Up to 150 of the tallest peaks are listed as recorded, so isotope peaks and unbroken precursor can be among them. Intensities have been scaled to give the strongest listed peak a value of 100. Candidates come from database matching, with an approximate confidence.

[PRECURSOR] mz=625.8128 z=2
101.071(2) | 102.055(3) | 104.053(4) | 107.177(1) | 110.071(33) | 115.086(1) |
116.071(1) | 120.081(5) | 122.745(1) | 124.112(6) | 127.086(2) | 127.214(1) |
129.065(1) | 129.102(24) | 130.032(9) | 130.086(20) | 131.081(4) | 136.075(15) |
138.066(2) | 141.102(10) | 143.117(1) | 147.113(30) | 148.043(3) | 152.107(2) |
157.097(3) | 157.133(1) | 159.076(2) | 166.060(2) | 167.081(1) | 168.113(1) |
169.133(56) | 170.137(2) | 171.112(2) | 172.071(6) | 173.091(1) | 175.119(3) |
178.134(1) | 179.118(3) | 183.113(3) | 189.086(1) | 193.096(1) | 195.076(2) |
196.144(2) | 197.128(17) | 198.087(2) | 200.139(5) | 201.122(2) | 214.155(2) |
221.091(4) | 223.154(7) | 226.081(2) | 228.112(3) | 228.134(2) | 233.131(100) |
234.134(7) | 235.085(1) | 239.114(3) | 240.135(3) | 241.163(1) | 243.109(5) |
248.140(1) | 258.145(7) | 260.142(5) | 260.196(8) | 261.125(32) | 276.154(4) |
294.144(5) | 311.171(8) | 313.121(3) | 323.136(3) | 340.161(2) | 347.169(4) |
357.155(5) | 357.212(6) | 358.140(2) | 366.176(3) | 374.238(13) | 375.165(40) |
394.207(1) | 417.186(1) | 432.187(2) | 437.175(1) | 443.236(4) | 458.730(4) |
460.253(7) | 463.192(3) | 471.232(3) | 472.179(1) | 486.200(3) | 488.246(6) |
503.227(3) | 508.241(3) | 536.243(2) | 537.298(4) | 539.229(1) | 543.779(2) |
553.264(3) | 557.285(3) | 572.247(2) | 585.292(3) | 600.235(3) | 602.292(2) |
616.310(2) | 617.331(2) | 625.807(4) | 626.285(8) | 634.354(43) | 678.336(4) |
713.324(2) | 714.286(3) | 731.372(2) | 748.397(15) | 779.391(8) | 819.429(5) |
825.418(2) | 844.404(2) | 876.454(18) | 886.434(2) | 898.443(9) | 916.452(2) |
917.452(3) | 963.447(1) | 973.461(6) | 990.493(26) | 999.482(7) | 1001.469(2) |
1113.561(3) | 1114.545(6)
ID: M(ox)LNGANPYNIK
P(correct): 0.99
Modifications: oxidation on M1
Molecular formula: C54H87N15O17S
Monoisotopic mass: 1249.6125 Da
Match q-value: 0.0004
Order not shown by the fragments: M1-L2
Interpreted peaks: int. GA-CO (101.071), imm. M (104.053), int. GA (129.065), y1-H2O (129.102), y1-NH3 (130.086), imm. Y (136.075), y1 (147.113), int. NG (172.071), b2-CH4SO (197.128), int. LN-CO (200.139), int. LN (228.134), a2 (233.131), a2 isotope (234.134), int. NGA (243.109), y2 (260.196), b2 (261.125), b3-CH4SO (311.171), int. GANP (340.161), a3 (347.169), b3-H2O (357.155), y3-NH3 (357.212), b3-NH3 (358.140), y3 (374.238), b3 (375.165), b4 (432.187), b5-NH3 (486.200), int. PYNI (488.246), b5 (503.227), y4 (537.298), y10-NH3 2+ (543.779), b6-NH3 (600.235), y5-NH3 (617.331), precursor 2+ (625.807), y5 (634.354), y6-NH3 (731.372), y6 (748.397), y7 (819.429), y8 (876.454), y9-NH3 (973.461), y9 (990.493)

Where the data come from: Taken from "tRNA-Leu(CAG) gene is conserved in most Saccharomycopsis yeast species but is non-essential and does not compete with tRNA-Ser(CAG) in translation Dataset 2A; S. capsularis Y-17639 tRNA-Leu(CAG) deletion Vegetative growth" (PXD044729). This one is from Saccharomycopsis capsularis. Cells from YPD agar (3 days, 25°C) lysed and digested with LysC/trypsin using the Preomics iST kit (whole lysate or iST fractionation); C18 nanoLC with an ACN gradient; Q Exactive data-dependent top-12 HCD acquisition. The sample: strain: NRRL Y-17639; genotype: tRNA-Leu(CAG) deletion; material: cells; medium: YPD agar; time: 3 days vegetative growth. Cleaved with trypsin. Instrument for these spectra: Q Exactive. Fragment m/z values are singly charged equivalents where a charge could be assigned, and as recorded otherwise.